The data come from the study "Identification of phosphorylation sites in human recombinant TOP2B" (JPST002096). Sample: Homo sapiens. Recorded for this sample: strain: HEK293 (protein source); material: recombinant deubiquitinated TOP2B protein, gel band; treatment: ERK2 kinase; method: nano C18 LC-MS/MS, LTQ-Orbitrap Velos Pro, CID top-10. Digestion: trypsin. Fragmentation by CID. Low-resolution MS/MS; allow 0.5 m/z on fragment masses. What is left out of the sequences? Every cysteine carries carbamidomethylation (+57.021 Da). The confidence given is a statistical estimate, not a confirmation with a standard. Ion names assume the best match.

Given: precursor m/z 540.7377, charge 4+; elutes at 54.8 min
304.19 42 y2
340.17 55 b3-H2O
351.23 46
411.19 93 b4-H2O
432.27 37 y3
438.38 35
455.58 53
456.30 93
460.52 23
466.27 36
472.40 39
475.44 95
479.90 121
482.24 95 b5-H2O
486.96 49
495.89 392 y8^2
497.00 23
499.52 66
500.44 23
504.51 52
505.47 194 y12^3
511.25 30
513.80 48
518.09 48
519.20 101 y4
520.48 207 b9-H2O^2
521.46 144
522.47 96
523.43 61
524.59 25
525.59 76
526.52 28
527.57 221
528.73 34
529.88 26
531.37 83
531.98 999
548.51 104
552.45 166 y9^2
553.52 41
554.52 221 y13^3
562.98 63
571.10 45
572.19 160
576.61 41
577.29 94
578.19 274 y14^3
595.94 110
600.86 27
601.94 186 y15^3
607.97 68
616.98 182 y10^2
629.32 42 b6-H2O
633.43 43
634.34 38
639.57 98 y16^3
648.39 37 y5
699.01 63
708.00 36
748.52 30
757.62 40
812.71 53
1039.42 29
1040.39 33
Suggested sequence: EDLAAFVEELDKVESQER with an iron(III) ion in place of three protons (+52.911 Da); the site is not settled [probable]
Protein: DNA topoisomerase 2-beta (TOP2B, Q02880); Protein positions: 1187-1204; Taxon: Homo sapiens; Neutral mass: 2158.922 Da